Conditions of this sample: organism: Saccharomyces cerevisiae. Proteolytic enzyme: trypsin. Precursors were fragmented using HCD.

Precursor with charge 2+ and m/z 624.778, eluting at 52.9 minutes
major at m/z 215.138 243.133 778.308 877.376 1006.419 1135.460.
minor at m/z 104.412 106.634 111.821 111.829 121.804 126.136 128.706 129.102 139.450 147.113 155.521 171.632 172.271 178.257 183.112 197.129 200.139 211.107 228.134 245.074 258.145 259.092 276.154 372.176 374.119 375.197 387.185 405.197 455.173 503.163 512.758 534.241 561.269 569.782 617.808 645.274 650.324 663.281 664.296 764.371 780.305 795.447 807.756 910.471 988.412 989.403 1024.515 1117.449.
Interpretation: LEEVDEEEEK - confident
Modifications: none
Monoisotopic mass: 1247.5405 Da
Share of listed intensity explained: 77%
Bond coverage: 9 of 9
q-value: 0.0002
Precursor neutral mass: 1247.541 Da
Stretches of unproven order: none
Peak assignments: y1 +K 147.11, y2 +E 276.15, y3 +E 405.20, y4 +E 534.24, y5 +E 663.28, y6 +D 778.31, y7 +V 877.38, y8 +E 1006.42, y9 +E 1135.46, b2 +LE 243.13, b3 +E 372.18, y1-H2O 129.10, y2-H2O 258.15, y3-H2O 387.19, y5-H2O 645.27, y8-H2O 988.41, y9-H2O 1117.45, a2 215.14, int. DE 245.07, int. EE 259.09, int. DEE 374.12, int. DEEE 503.16